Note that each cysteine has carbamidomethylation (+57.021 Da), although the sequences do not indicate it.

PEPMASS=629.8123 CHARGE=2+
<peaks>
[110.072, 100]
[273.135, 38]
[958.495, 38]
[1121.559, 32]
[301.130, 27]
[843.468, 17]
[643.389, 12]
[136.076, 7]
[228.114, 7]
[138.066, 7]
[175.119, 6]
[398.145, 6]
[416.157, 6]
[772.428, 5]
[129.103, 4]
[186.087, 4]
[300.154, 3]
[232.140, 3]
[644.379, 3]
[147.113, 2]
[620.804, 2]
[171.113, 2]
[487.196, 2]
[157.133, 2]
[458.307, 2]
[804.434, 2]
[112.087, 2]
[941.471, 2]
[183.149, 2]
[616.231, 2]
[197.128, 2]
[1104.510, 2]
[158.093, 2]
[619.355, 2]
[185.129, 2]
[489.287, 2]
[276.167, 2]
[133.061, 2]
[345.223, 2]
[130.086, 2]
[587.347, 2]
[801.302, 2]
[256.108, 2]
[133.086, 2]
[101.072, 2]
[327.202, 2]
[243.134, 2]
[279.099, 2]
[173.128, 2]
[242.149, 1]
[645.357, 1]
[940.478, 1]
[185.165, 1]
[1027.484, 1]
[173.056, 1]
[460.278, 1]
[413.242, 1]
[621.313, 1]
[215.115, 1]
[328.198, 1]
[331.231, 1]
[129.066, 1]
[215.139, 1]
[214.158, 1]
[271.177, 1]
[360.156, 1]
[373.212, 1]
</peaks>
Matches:
1. HYDAEGQILGR [99%]
Modifications: none
Calculated mass: 1257.6102 Da
Precursor error: -0.1 ppm
Share of listed intensity explained: 82%
Bond coverage: 9 of 10
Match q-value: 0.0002
Specificity: one end was not made by the enzyme
Order not fixed by the main ion series: G6-Q7
Labelled peaks: 101.072 Q immonium, 110.072 H immonium, 112.087 R-NH3 immonium, 136.076 Y immonium, 158.093 y1-NH3, 171.113 int. LG, 175.119 y1, 186.087 int. GQ, 215.115 y2-NH3, 232.140 y2, 242.149 int. QI, 273.135 a2, 279.099 int. YD, 301.130 b2, 328.198 y3-NH3, 345.223 y3, 398.145 b3-H2O, 416.157 b3, 458.307 y4, 487.196 b4, 616.231 b5, 620.804 parent-H2O++, 643.389 y6, 772.428 y7, 843.468 y8, 940.478 y9-H2O, 941.471 y9-NH3, 958.495 y9, 1027.484 b9, 1121.559 y10

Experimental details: The enzyme used for digestion was trypsin. Fragmentation was carried out by HCD, with Q Exactive HF as the instrument.